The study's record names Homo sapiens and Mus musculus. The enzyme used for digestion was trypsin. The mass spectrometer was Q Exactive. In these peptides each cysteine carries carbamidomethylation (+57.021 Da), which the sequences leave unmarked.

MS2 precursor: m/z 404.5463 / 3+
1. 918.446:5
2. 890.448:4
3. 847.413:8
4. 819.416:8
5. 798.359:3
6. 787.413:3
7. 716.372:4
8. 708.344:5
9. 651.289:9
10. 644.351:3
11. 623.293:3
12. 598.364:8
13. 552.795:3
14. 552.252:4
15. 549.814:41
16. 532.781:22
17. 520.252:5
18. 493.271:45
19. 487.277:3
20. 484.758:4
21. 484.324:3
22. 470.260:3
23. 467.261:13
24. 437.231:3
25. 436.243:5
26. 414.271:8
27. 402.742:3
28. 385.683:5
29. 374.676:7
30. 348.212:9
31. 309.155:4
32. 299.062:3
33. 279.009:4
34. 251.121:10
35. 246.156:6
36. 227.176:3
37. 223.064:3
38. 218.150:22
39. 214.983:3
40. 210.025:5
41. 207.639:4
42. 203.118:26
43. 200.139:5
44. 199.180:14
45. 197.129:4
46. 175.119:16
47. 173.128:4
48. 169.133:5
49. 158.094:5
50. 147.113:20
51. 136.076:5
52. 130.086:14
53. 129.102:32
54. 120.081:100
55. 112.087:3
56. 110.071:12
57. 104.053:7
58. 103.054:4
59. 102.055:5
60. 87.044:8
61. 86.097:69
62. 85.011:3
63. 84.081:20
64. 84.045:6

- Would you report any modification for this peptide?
  No, nothing to report.

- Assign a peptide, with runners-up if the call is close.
  FMERYAPVAK
Estimated confidence: near certain, 99%

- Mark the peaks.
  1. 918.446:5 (?)
2. 890.448:4 (?)
3. 847.413:8 (?)
4. 819.416:8 (?)
5. 798.359:3 (b6)
6. 787.413:3 (?)
7. 716.372:4 (?)
8. 708.344:5 (?)
9. 651.289:9 (?)
10. 644.351:3 (?)
11. 623.293:3 (?)
12. 598.364:8 (?)
13. 552.795:3 (?)
14. 552.252:4 (?)
15. 549.814:41 (?)
16. 532.781:22 (y9++)
17. 520.252:5 (int ERYA)
18. 493.271:45 (?)
19. 487.277:3 (?)
20. 484.758:4 (?)
21. 484.324:3 (?)
22. 470.260:3 (?)
23. 467.261:13 (y8++)
24. 437.231:3 (?)
25. 436.243:5 (?)
26. 414.271:8 (y4)
27. 402.742:3 (y7++)
28. 385.683:5 (?)
29. 374.676:7 (?)
30. 348.212:9 (?)
31. 309.155:4 (?)
32. 299.062:3 (?)
33. 279.009:4 (?)
34. 251.121:10 (a2)
35. 246.156:6 (?)
36. 227.176:3 (?)
37. 223.064:3 (?)
38. 218.150:22 (y2)
39. 214.983:3 (?)
40. 210.025:5 (?)
41. 207.639:4 (y4++)
42. 203.118:26 (?)
43. 200.139:5 (y2-H2O)
44. 199.180:14 (?)
45. 197.129:4 (?)
46. 175.119:16 (?)
47. 173.128:4 (?)
48. 169.133:5 (?)
49. 158.094:5 (?)
50. 147.113:20 (y1)
51. 136.076:5 (imm. Y)
52. 130.086:14 (y1-NH3)
53. 129.102:32 (y1-H2O)
54. 120.081:100 (imm. F)
55. 112.087:3 (imm. R-NH3)
56. 110.071:12 (?)
57. 104.053:7 (imm. M)
58. 103.054:4 (?)
59. 102.055:5 (imm. E)
60. 87.044:8 (?)
61. 86.097:69 (?)
62. 85.011:3 (?)
63. 84.081:20 (imm. K-NH3)
64. 84.045:6 (imm. E-H2O)

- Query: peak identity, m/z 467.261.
  That peak, m/z 467.261, is y8++: the last 8 residues (ERYAPVAK), charge 2+.

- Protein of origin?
  Succinate dehydrogenase [ubiquinone] flavoprotein subunit, mitochondrial (SDHA, P31040, Homo sapiens), residues 326 to 335; it is shared, with other genes numbering 1.

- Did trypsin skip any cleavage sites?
  Missed sites: 1, after R4.